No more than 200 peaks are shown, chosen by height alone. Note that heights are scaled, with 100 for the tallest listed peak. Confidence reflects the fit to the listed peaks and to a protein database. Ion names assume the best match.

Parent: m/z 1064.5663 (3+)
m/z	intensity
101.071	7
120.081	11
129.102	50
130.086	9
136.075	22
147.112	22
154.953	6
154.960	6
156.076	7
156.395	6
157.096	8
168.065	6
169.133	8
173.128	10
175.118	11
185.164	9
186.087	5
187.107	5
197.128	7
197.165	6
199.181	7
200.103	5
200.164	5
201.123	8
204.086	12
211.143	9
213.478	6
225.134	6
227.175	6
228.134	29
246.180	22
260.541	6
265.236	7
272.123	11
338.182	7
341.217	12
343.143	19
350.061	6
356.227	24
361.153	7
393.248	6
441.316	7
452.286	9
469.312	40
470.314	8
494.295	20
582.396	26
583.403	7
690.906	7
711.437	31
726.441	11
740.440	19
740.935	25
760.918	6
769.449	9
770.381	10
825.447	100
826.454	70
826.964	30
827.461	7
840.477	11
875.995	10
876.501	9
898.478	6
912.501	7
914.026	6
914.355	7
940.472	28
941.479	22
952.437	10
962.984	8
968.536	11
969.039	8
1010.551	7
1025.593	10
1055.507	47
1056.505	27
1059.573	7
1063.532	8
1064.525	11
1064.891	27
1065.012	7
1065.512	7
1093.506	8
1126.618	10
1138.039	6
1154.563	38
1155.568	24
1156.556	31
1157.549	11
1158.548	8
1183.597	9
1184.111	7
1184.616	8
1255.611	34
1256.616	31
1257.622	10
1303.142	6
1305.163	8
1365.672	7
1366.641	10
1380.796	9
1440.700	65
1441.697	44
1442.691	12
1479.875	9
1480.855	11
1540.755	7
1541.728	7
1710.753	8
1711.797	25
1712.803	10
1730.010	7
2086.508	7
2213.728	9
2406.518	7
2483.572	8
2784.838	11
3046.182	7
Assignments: 147.112 y1 | 246.180 y2 | 393.248 y3 | 197.128 y3^2 | 494.295 y4 | 825.447 y7 | 940.472 y8 | 1055.507 y9 | 1154.563 y10 | 1255.611 y11 | 1440.700 y13 | 770.381 y14^2 | 1711.797 y16 | 356.227 b3 | 469.312 b4 | 582.396 b5 | 711.437 b6 | 840.477 b7 | 1025.593 b9 | 1380.796 b12 | 690.906 b12^2 | 1479.875 b13 | 740.440 b13^2 | 875.995 b16^2 | 968.536 b18^2 | 129.102 y1-18 | 130.086 y1-17 | 1365.672 y12-18 | 1366.641 y12-17 | 225.134 b2-18 | 452.286 b4-17 | 1010.551 b19-17^2 | 441.316 a4 | 157.096 int. VG | 173.128 int. TV-28 | 186.087 int. GQ | 199.181 int. II-28 | 201.123 int. TV | 227.175 int. II | 228.134 int. NI | 272.123 int. VGD | 341.217 int. NII | 101.071 Q immonium | 120.081 F immonium | 136.075 Y immonium | 470.314 b4 isotope | 583.403 b5 isotope | 740.935 b13^2 isotope | 826.454 y7 isotope | 827.461 y7 2nd isotope | 876.501 b16^2 isotope | 941.479 y8 isotope | 969.039 b18^2 isotope | 1056.505 y9 isotope | 1155.568 y10 isotope | 1256.616 y11 isotope | 1257.622 y11 2nd isotope | 1441.697 y13 isotope | 1442.691 y13 2nd isotope | 1712.803 y16 isotope
Rank 1: KNIILEEGKEILVGDVGQTVDDPYATFVK selected as M+1
ID confidence: very likely, 90%
Modified residues: none | Share of listed intensity explained: 69% | Cleavages seen: 19 of 28 | Protein match: Cofilin-1 (CFL1, P23528) | Organism: Homo sapiens | Residues the ladder does not order: K1-I3, G8-K9, E10-L12, G14-D15, G17-Q18, P23-A25

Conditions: The sample was prepared from Homo sapiens. Recorded for this sample: method: strong cation exchange fractionation; extract: strong cation exchange peptide fraction; fraction: SCX fraction 5. Proteins were cut into peptides with trypsin. How were the ions fragmented? By HCD.